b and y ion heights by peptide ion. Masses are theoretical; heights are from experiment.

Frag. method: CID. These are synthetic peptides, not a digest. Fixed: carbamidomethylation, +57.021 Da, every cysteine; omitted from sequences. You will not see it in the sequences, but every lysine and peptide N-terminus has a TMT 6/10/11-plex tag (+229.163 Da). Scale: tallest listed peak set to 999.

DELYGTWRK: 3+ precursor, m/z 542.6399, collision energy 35
188.642 50 y1 2+
266.692 20 y2 2+
345.197 300 b1
359.732 120 y3 2+
376.276 559 y1
410.256 30 y4 2+
438.766 90 y5 2+
474.240 420 b2
520.298 150 y6 2+
532.377 20 y2
576.840 849 y7 2+
587.324 460 b3
625.822 310 b8 2+
641.361 999 y8 2+
718.456 30 y3
750.387 390 b4
807.409 270 b5
876.525 20 y5
908.456 200 b6
1039.589 30 y6
1094.536 30 b7

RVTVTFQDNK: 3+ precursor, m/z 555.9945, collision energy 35
188.642 20 y1 2+
193.639 20 b1 2+
293.697 30 b3 2+
343.232 40 b4 2+
367.206 30 y4 2+
376.276 420 y1
386.271 40 b1
393.755 160 b5 2+
440.740 20 y5 2+
467.290 220 b6 2+
485.340 40 b2
490.319 769 y2
491.264 220 y6 2+
531.319 420 b7 2+
540.798 210 y7 2+
586.387 20 b3
588.832 999 b8 2+
591.322 50 y8 2+
605.346 589 y3
640.856 10 y9 2+
645.854 679 b9 2+
685.456 60 b4
733.404 240 y4
786.503 100 b5
880.473 70 y5
933.572 110 b6
981.520 30 y6
1061.630 20 b7
1080.589 10 y7
1176.657 30 b8

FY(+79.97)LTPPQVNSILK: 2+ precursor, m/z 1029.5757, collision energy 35
376.276 160 y1
377.239 110 b1
489.360 110 y2
515.827 10 y7 2+
602.444 40 y3
612.879 60 y9 2+
620.268 110 b2
663.403 10 y10 2+
689.476 220 y4
719.945 20 y11 2+
733.352 170 b3
803.519 130 y5
834.400 320 b4
841.460 30 y12 2+
902.587 110 y6
931.453 50 b5
1030.646 10 y7
1127.699 80 y8
1156.564 80 b7
1224.751 999 y9
1255.633 160 b8
1325.799 160 y10
1369.675 50 b9
1438.883 80 y11
1456.708 10 b10
1681.913 50 y12
1682.876 120 b12

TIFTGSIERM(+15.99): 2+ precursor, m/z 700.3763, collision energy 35
322.154 156 y2
331.218 217 b1
444.302 325 b2
451.197 24 y3
564.281 36 y4
591.370 253 b3
617.853 999 b9 2+
651.313 48 y5
708.334 96 y6
749.440 84 b5
809.382 169 y7
836.472 205 b6
949.556 217 b7
956.451 361 y8
1069.535 253 y9
1078.598 602 b8
1234.699 24 b9